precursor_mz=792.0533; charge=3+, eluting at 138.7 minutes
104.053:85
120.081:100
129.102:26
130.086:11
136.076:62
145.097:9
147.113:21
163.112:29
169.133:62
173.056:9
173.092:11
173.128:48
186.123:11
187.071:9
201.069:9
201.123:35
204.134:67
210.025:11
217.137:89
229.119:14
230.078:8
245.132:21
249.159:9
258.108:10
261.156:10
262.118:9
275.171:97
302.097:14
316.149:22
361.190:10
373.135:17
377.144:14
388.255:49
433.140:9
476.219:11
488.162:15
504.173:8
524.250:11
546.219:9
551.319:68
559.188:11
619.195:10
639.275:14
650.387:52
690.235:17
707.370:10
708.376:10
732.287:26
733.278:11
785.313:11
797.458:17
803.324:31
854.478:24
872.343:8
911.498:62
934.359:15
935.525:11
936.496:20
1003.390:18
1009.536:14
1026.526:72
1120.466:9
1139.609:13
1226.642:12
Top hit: AKIMNGEADAM[Oxidation]SLDGGFVYIAGK
Estimated probability: 65%
Other candidates: AKIM[Oxidation]NGEADAMSLDGGFVYIAGK [35%]
These differ only in where the modification sits.
Source protein: Serotransferrin (TF, P02787)
Residues: 398-420
Organism: Homo sapiens
Ion assignments, taking the likeliest candidate: 120.081 immonium F, 275.171 y3, 217.137 internal-IM-CO, 104.053 immonium M, 1026.526 y10, 551.319 y5, 204.134 y2, 136.076 immonium Y, 911.498 y9, 650.387 y6, 388.255 y4, 173.128 internal-SL-CO, 201.123 internal-SL, 129.102 y1-H2O, 854.478 y8, 316.149 internal-SLD, 245.132 internal-IM, 147.113 y1, 797.458 y7, 373.135 internal-GEAD, 377.144 internal-DGGF, 229.119 internal-LD, 1139.609 y11, 1226.642 y12, 130.086 y1-NH3, 186.123 y2-H2O, 258.108 internal-GEA, 361.190 internal-GGFV, 262.118 internal-GGF, 173.056 internal-DG, 187.071 internal-GE, 230.078 internal-DGG

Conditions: Taxon: Homo sapiens. The peptide ions were fragmented by HCD.